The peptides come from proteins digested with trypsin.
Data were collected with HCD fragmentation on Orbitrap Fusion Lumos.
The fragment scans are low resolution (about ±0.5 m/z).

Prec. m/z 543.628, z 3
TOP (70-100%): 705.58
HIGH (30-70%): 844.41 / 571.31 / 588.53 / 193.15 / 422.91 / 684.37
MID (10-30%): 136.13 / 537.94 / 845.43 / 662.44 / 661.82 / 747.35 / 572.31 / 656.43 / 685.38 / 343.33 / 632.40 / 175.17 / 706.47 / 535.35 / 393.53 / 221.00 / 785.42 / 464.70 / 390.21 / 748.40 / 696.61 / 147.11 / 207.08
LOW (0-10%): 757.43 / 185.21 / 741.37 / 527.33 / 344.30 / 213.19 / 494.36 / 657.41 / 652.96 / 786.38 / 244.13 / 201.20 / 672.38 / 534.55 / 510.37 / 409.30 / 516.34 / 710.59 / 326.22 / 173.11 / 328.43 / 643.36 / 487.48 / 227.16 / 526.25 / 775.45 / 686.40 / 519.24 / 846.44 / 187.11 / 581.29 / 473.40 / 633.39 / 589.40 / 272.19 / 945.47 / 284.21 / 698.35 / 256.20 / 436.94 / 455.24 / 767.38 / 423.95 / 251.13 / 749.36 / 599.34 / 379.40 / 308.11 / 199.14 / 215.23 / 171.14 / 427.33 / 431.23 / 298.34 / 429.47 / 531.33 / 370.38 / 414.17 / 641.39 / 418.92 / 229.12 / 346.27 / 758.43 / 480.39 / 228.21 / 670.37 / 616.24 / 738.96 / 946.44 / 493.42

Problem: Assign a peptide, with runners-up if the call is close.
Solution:
#1 SRVPMITPDLESGVK, probability 99%

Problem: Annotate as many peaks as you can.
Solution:
844.41 → y8
571.31 → b5
422.91 → y8^2
684.37 → b6
537.94 → precursor-H2O^3
845.43 → y8 isotope
747.35 → y7
572.31 → b5 isotope
656.43 → a6
685.38 → b6 isotope
632.40 → y6
393.53 → b7^2
785.42 → b7
390.21 → y4
748.40 → y7 isotope
147.11 → y1
786.38 → b7 isotope
244.13 → b2
326.22 → b3-NH3
519.24 → y5
633.39 → y6 isotope
945.47 → y9
946.44 → y9 isotope

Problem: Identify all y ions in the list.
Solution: y1, y4, y5, y6, y7, y8 and y9.

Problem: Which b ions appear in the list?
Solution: b2, b5, b6 and b7.

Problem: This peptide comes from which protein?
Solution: Plexin-A2 (Plxna2, P70207), residues 1636 to 1650.